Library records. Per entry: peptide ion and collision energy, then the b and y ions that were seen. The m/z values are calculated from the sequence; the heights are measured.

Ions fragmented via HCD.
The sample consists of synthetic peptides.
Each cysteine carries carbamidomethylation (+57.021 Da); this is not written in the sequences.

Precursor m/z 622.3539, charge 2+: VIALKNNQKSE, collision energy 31
213.160(95) <b2>, 235.092(21) <y2>,
284.197(76) <b3>, 363.187(23) <y3>,
397.281(8) <b4>, 424.217(15) <y7^2>,
480.759(16) <y8^2>, 516.278(59) <y9^2>,
548.827(30) <b10^2>, 572.820(25) <y10^2>,
605.289(9) <y5>, 719.332(30) <y6>,
847.427(49) <y7>, 881.520(19) <b8>,
960.511(30) <y8>, 1031.548(100) <y9>

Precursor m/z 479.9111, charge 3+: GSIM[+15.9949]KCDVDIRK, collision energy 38
145.061(9) <b2>, 147.113(4) <y1>,
208.653(6) <y3^2>, 258.145(2) <b3>,
266.166(3) <y4^2>, 303.214(10) <y2>,
315.700(4) <y5^2>, 405.180(2) <b4>,
416.298(100) <y3>, 453.229(8) <y7^2>,
517.277(12) <y8^2>, 531.325(53) <y4>,
590.794(9) <y9^2>, 630.393(16) <y5>,
745.420(16) <y6>, 808.333(3) <b7>,
905.451(33) <y7>, 1033.546(7) <y8>

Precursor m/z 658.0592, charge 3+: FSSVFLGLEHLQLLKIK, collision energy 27
147.113(3) <y1>, 235.108(22) <b2>,
260.197(5) <y2>, 322.140(4) <b3>,
388.292(3) <y3>, 421.208(3) <b4>,
496.834(2) <y8^2>, 561.356(2) <y9^2>,
568.277(2) <b5>, 617.898(3) <y10^2>,
646.408(50) <y11^2>, 681.361(1) <b6>,
702.951(40) <y12^2>, 742.519(3) <y6>,
776.485(100) <y13^2>, 826.019(25) <y14^2>,
855.603(3) <y7>, 869.535(92) <y15^2>,
913.051(45) <y16^2>, 992.661(3) <y8>,
1121.704(3) <y9>, 1234.788(2) <y10>,
1291.810(4) <y11>

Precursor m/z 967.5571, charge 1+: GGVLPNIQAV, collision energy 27
214.119(4) <b3>, 317.182(4) <y3>,
327.203(4) <b4>, 424.255(2) <b5>,
430.266(2) <y4>, 538.298(9) <b6>,
641.362(100) <y6>, 651.382(35) <b7>,
754.446(11) <y7>, 779.441(17) <b8>,
850.478(17) <b9>

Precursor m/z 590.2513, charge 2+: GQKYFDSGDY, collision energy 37
182.081(100) <y1>, 186.087(21) <b2>,
297.108(25) <y2>, 314.182(8) <b3>,
441.162(1) <y4>, 442.201(6) <b8^2>,
477.246(30) <b4>, 624.314(8) <b5>,
739.341(5) <b6>, 826.373(1) <b7>,
994.415(5) <y8>, 998.421(4) <b9>

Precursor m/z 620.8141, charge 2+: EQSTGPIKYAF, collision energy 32
166.086(100) <y1>, 237.123(31) <y2>,
258.108(34) <b2>, 345.140(5) <b3>,
369.713(9) <y6^2>, 400.187(6) <y3>,
502.756(2) <b9^2>, 503.210(2) <b5>,
528.282(54) <y4>, 538.275(2) <b10^2>,
641.366(5) <y5>, 713.346(5) <b7>,
738.419(23) <y6>, 795.440(31) <y7>,
841.441(4) <b8>, 896.488(12) <y8>,
983.520(39) <y9>, 1004.505(10) <b9>,
1075.542(7) <b10>

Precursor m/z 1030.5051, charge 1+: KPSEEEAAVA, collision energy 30
226.155(16) <b2>, 313.187(5) <b3>,
442.230(12) <b4>, 571.272(18) <b5>,
700.315(31) <b6>, 771.352(56) <b7>,
842.389(99) <b8>, 902.410(5) <y9>,
941.457(100) <b9>